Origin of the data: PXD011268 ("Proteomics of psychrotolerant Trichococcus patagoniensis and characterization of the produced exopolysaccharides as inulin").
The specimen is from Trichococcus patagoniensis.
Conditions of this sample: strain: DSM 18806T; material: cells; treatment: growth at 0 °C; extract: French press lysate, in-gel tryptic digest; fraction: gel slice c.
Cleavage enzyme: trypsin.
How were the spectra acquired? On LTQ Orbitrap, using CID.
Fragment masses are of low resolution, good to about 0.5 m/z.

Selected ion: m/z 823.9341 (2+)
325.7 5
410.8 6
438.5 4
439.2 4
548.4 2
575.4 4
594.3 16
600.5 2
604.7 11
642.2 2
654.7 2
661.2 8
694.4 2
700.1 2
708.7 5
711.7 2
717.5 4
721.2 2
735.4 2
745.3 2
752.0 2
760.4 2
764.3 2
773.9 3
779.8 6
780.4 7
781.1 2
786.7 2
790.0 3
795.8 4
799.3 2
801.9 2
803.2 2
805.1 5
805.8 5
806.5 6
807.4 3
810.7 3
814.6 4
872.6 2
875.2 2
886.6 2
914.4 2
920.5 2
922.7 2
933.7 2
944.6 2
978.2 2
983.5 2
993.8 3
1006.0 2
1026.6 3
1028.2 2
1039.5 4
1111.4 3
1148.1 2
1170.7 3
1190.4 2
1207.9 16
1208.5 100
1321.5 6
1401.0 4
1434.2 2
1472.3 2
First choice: VLLIPTDEEM(+15.99)MIAR
Match confidence: about even, 55%
Also possible: VLLIPTDEEMM(+15.99)IAR [about even, 40%]
Same sequence; the site is what is uncertain.
Fragment matches (top candidate):
1111.4,y9
1208.5,y10
604.7,y10^2+
1321.5,y11
661.2,y11^2+
1190.4,y10-H2O